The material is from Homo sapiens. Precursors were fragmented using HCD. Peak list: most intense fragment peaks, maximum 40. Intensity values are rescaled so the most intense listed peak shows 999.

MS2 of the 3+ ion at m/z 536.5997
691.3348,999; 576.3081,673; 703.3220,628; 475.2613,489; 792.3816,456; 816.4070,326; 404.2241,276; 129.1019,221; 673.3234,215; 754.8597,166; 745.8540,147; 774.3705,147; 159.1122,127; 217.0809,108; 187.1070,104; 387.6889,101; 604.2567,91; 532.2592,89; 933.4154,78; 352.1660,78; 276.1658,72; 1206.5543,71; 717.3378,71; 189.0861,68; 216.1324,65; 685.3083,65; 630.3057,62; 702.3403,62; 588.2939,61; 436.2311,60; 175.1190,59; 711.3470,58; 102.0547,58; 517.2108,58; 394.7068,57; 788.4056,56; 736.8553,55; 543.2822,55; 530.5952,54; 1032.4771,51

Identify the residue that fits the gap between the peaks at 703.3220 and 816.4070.
The distance between the peaks is 113.0850, which fits the residue mass of leucine or isoleucine (L/I), 113.0841.

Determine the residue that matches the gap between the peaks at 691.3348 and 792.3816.
Gap of 101.0468 observed, consistent with residue mass 101.0477 for threonine (T).

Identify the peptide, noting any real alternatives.
1) VSSKDADLTDTAQTR, very high, 99%

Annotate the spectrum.
y1 +R 175.1190 | y2 +T 276.1658 | y3 +Q 404.2241 | y4 +A 475.2613 | y5 +T 576.3081 | y6 +D 691.3348 | y7 +T 792.3816 | y11 1206.5543 | y13++ +SK 711.3470 | y14++ +S 754.8597 | b2 +VS 187.1070 | b6 588.2939 | b7 +D 703.3220 | b7++ 352.1660 | b8 +L 816.4070 | b10 +TD 1032.4771 | b14++ 717.3378 | y6-H2O 673.3234 | y7-H2O 774.3705 | y7-H2O++ 387.6889 | y13-H2O++ 702.3403 | y14-H2O++ 745.8540 | b7-H2O 685.3083 | a2 159.1122 | p-H2O+++ 530.5952 | int. TD-CO 189.0861 | int. SK 216.1324 | int. TD 217.0809

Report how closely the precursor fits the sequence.
Theory gives m/z 536.6006; the error is then -1.6 ppm.